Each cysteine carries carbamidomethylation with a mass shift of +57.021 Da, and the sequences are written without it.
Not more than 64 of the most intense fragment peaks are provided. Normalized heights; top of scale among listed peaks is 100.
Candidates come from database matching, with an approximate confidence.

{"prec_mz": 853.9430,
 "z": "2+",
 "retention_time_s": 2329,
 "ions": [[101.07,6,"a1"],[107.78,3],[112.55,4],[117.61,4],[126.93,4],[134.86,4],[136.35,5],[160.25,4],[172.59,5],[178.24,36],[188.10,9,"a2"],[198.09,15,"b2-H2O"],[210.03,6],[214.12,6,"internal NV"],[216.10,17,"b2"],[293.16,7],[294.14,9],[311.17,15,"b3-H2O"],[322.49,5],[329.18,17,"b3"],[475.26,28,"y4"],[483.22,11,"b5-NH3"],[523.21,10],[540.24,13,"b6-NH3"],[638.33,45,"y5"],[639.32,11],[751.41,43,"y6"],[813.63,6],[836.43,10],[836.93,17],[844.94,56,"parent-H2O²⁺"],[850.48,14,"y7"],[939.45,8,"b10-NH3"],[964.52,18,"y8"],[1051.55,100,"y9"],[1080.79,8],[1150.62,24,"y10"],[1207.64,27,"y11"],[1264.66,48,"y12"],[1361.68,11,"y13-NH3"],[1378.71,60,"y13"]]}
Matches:
1. QSINGGVSNVLYSNVR	high
Modifications: none
Molecular formula: C72H119N23O25
Mass error: -1.9 ppm
Bond coverage: 11 of 15
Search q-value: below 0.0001
Order not shown by the fragments: Q1-S2, S13-R16

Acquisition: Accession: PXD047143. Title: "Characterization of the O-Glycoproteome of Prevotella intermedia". Taxon: Prevotella intermedia ATCC 25611 = DSM 20706. Experimental condition: strain: ATCC 25611. The enzyme used for digestion was trypsin. Spectra from Orbitrap Fusion Lumos.